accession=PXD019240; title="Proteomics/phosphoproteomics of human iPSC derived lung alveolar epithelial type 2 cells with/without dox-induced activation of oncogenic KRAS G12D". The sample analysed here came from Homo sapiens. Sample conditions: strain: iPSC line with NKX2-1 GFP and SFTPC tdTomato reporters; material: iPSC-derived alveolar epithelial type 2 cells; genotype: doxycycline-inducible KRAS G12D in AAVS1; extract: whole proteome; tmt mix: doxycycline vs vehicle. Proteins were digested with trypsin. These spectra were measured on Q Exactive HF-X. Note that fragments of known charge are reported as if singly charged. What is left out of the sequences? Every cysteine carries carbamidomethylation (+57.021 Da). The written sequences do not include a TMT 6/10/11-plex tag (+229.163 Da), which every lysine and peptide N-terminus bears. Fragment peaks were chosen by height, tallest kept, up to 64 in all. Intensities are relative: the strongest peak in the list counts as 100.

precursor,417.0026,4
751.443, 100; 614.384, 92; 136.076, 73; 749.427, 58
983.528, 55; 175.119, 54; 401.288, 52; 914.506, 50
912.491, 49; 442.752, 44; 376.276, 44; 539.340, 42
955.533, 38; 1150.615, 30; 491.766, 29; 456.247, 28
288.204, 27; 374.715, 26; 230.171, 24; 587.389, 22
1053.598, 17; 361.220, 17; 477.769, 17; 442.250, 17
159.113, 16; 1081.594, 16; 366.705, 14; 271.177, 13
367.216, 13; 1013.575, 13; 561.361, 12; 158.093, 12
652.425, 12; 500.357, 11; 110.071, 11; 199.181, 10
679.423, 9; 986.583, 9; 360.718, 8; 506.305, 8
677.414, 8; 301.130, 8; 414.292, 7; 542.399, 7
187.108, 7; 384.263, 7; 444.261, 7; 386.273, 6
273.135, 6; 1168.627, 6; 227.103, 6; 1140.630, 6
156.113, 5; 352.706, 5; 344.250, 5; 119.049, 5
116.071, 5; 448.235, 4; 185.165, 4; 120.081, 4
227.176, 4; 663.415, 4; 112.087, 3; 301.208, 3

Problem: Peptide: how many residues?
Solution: The peptide has 9 residues.

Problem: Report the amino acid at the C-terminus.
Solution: Lysine [K].

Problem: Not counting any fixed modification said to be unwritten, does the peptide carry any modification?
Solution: Yep: deamidation on N3.

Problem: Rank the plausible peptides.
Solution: {"RLN(deam)HYVLYK": 0.98}

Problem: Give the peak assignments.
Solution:
376.28  y_1
539.34  y_2
652.43  y_3
386.27  b_1
614.38  b_3
751.44  b_4
914.51  b_5
1013.58  b_6
367.22  b_4-H2O^2
110.07  imm(H)
112.09  imm(R-NH3)
136.08  imm(Y)
230.17  tag ion

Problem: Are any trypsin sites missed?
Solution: 1 skipped, after R1.

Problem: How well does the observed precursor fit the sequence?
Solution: m/z (calc) = 417.0027; error = -0.2 ppm.